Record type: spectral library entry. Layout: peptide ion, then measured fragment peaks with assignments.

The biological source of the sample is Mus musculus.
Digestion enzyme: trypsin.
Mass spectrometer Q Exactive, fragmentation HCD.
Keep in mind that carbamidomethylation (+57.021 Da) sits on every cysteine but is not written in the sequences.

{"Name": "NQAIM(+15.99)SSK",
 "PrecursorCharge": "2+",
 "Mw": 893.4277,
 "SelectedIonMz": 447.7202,
 "peakList": [[65.653, 4], [66.708, 4], [70.029, 5], [70.065, 47], [72.081, 21], [73.047, 5], [74.060, 7], [81.389, 4], [84.045, 28, "immonium Q-NH3"], [84.081, 100, "immonium K-NH3"], [86.097, 43, "immonium L/I"], [87.055, 60, "a1"], [88.039, 33], [95.678, 4], [98.024, 7], [100.404, 4], [101.071, 12, "immonium Q"], [102.055, 13], [104.107, 7], [104.596, 4], [110.071, 36], [112.087, 8], [115.050, 12], [115.086, 7], [128.070, 5], [129.065, 6], [129.102, 62, "y1-H2O"], [130.086, 13, "y1-NH3"], [132.076, 88], [136.075, 12], [146.059, 6], [147.112, 13, "y1"], [154.086, 4], [156.075, 5], [161.120, 5], [167.081, 6], [175.118, 19], [180.101, 5], [181.060, 10], [184.071, 10], [185.128, 8], [199.107, 7], [202.106, 12], [206.019, 12], [206.032, 72], [206.044, 14], [206.053, 19], [206.061, 14], [206.070, 11], [209.055, 17], [210.086, 5], [215.113, 6, "a2"], [226.081, 41, "b2-NH3"], [234.144, 16, "y2"], [235.072, 6], [238.081, 26], [243.107, 26, "b2"], [251.114, 5], [252.096, 10], [263.066, 6], [279.107, 6], [280.092, 25], [302.870, 6], [302.887, 11], [311.131, 5], [321.175, 30, "y3"], [355.511, 6], [361.026, 6], [369.175, 18], [381.693, 13, "y7-H2O^2+"], [398.203, 17], [404.213, 21, "y4-CH4SO"], [416.147, 8], [416.187, 7], [416.220, 7], [430.202, 9], [430.698, 6], [464.722, 5], [468.210, 37, "y4"], [517.296, 24, "y5-CH4SO"], [581.294, 36, "y5"], [588.334, 39, "y6-CH4SO"], [652.330, 34, "y6"], [777.149, 6]]}
Estimated confidence: 99%

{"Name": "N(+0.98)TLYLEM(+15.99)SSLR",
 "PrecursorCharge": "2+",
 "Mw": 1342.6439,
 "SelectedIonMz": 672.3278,
 "peakList": [[94.600, 3], [98.060, 5], [101.071, 4], [102.055, 3, "immonium E"], [105.606, 3], [110.071, 6], [112.087, 6, "immonium R-NH3"], [120.080, 11], [126.054, 5], [129.102, 28], [130.049, 3], [130.086, 5], [136.075, 70, "immonium Y"], [142.122, 8], [143.081, 8], [144.065, 5], [147.112, 10], [153.065, 3], [158.092, 3, "y1-NH3"], [167.092, 7], [169.133, 6], [171.076, 25], [171.149, 4], [173.128, 5, "internal-SL-CO"], [175.118, 26, "y1"], [183.149, 5], [185.164, 6], [187.143, 22, "internal-TL-CO"], [188.102, 4], [189.086, 24, "a2"], [195.112, 3], [197.128, 24, "internal-TL-H2O"], [198.087, 3], [199.071, 33, "b2-H2O"], [199.180, 3], [201.123, 9, "internal-SL"], [211.143, 8], [213.159, 4], [215.138, 20, "internal-TL"], [216.097, 6], [217.081, 59, "b2"], [227.175, 3], [232.140, 4], [233.164, 3], [234.144, 3], [238.129, 3], [239.138, 6], [240.133, 3], [243.133, 4, "internal-LE"], [249.159, 52, "internal-LY-CO"], [258.144, 3], [266.124, 5], [266.149, 4], [267.133, 13], [277.154, 29, "internal-LY"], [284.160, 21], [285.144, 18], [288.202, 6, "y2"], [296.196, 19], [302.171, 6, "a3"], [302.871, 4], [310.211, 3], [312.154, 73, "b3-H2O"], [312.175, 3], [314.207, 6], [330.165, 35, "b3"], [362.134, 5], [375.234, 12, "y3"], [379.207, 3], [392.169, 5], [426.216, 3, "y7^2+"], [447.224, 6], [448.208, 3], [462.266, 21, "y4"], [465.233, 10, "a4"], [470.235, 4], [475.218, 9, "b4-H2O"], [493.228, 11, "b4"], [507.749, 4, "y8^2+"], [532.227, 7], [545.304, 22, "y5-CH4SO"], [578.316, 3], [588.307, 3], [596.227, 5], [609.301, 29, "y5"], [652.415, 4], [656.334, 5], [674.345, 59, "y6-CH4SO"], [720.330, 6, "y6-H2O"], [738.343, 71, "y6"], [770.408, 6], [787.429, 100, "y7-CH4SO"], [833.418, 3, "y7-H2O"], [851.427, 90, "y7"], [932.481, 4], [950.492, 91, "y8-CH4SO"], [986.575, 6], [1014.491, 70, "y8"], [1063.577, 15, "y9-CH4SO"], [1127.579, 12, "y9"]]}
Estimated confidence: 98%